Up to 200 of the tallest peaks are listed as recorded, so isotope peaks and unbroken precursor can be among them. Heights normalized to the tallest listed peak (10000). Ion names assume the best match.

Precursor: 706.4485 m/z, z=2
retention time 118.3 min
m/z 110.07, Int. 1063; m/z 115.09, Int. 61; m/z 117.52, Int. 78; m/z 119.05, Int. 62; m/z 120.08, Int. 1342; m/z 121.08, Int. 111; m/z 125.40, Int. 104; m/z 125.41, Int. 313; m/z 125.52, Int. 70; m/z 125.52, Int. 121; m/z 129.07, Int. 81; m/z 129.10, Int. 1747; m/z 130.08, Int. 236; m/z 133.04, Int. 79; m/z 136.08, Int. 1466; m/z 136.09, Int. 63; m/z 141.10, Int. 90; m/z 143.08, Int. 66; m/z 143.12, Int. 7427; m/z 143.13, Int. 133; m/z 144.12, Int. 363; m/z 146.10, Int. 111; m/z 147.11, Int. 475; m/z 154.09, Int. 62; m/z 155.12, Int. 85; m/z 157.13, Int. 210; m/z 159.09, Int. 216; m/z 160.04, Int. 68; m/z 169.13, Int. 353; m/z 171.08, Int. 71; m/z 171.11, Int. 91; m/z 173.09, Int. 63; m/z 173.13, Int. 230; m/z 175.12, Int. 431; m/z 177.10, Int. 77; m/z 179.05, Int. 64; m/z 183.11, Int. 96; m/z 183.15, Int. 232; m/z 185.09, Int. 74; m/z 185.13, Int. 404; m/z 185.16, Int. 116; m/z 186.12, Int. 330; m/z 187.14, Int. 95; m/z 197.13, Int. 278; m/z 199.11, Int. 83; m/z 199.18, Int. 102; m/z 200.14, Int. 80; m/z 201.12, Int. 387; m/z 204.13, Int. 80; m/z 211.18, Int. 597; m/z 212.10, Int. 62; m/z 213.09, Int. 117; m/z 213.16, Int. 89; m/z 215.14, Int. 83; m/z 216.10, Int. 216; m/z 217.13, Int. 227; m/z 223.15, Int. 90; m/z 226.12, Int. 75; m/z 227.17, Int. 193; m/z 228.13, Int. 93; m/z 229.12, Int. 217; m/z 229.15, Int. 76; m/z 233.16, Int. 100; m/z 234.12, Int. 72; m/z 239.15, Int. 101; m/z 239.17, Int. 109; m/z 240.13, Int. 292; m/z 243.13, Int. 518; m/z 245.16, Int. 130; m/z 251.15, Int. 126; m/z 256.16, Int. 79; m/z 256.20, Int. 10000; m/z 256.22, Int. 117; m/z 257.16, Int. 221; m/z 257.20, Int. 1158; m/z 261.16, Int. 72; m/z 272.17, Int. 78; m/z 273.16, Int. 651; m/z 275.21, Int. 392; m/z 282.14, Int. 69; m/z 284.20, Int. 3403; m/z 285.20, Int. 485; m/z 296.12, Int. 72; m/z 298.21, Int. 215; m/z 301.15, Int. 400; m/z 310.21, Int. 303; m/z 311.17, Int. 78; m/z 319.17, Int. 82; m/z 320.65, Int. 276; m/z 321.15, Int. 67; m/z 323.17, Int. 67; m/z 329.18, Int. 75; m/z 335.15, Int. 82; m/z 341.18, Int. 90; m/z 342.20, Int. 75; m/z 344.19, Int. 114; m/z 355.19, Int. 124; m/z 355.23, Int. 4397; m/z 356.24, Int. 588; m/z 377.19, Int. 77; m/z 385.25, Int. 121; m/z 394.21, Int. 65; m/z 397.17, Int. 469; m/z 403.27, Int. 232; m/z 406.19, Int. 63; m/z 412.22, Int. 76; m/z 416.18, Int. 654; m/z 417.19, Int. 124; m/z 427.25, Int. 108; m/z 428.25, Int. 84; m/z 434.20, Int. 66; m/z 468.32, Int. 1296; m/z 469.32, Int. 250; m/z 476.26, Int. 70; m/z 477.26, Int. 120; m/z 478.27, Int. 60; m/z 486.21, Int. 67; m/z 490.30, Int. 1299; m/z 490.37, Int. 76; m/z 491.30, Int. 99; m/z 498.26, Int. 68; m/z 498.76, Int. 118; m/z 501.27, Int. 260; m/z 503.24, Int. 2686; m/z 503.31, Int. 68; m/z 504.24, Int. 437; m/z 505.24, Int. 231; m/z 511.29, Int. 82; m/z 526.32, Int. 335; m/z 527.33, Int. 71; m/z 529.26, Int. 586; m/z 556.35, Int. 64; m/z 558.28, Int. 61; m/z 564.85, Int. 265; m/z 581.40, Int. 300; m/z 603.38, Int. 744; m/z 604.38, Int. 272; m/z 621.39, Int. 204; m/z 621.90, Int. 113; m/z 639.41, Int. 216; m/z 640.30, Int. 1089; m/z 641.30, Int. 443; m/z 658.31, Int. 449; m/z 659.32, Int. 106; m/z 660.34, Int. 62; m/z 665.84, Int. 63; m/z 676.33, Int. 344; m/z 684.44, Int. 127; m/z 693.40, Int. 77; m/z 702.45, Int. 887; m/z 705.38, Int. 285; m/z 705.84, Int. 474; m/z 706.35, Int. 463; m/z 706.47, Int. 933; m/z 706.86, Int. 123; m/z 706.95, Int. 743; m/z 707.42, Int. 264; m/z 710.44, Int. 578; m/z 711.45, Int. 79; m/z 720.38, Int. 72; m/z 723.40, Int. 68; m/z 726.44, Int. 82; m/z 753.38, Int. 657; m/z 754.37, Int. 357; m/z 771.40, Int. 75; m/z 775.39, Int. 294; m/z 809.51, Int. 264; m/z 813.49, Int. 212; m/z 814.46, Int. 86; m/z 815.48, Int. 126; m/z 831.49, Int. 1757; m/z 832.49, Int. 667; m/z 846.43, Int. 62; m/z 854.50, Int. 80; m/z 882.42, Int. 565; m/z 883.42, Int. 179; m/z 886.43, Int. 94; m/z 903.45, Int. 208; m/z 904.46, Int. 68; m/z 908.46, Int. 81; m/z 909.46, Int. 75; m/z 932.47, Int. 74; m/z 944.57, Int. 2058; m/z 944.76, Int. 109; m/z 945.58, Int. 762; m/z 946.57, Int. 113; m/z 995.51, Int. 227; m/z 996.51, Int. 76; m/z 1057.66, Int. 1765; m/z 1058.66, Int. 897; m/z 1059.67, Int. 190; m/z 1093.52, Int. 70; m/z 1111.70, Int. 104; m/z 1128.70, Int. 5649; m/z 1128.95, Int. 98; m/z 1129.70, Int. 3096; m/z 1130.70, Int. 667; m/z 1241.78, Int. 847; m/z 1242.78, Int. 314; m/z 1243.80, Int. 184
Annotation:
y1-H2O 129.10
y1-NH3 130.08
a1 143.12
a1 M+1 144.12
y1 147.11
internal-IA-CO 157.13
b1 171.11
internal-LS-CO 173.13
internal-LS-H2O 183.11
internal-IA 185.13
internal-VL-CO 185.16
internal-LL-CO 199.18
internal-LS 201.12
internal-VL 213.16
internal-LE-CO 215.14
internal-SQ 216.10
internal-LL 227.17
internal-EV 229.12
internal-LE 243.13
a2 256.20
internal-QK 257.16
a2 M+1 257.20
y2 275.21
b2 284.20
b2 M+1 285.20
internal-IAL 298.21
internal-LSQ-H2O 311.17
internal-LSQ 329.18
internal-LEV 342.20
internal-SQK 344.19
b3 355.23
b3 M+1 356.24
y3-H2O 385.25
y3 403.27
internal-ALLE 427.25
b4 468.32
b4 M+1 469.32
y4 490.30
y4 M+1 491.30
y10(2+) 564.85
b5 581.40
y5 603.38
y5 M+1 604.38
y11(2+) 621.39
y11(2+) M+1 621.90
y6-H2O 684.44
y6 702.45
b6 710.44
b7 809.51
y7-H2O 813.49
y7-NH3 814.46
y7 831.49
y7 M+1 832.49
y8 944.57
y8 M+1 945.58
y9 1057.66
y9 M+1 1058.66
y10 1128.70
y10 M+1 1129.70
y10 M+2 1130.70
y11 1241.78
y11 M+1 1242.78
Peptide: (cam)-LIALLEVLSQKK 0.90
PTMs: carbamidomethylation on the N-terminus
Monoisotopic mass: 1410.8810 Da
Mass error: +1.0 ppm
Intensity explained: 66%
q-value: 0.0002
From protein: Filamin-A (FLNA, P21333)
Protein's organism: Homo sapiens
Precursor neutral mass: 1410.882 Da
Residues whose order the peaks leave open: none

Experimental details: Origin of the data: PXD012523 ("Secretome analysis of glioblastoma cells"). The origin of the sample is Homo sapiens. Conditions of this sample: strain: LN308 glioblastoma cell line; material: conditioned medium (secretome); medium: serum-free DMEM; extract: ethanol-precipitated proteins, tryptic digest. The digesting enzyme was trypsin. Which instrument and fragmentation? Q Exactive and HCD.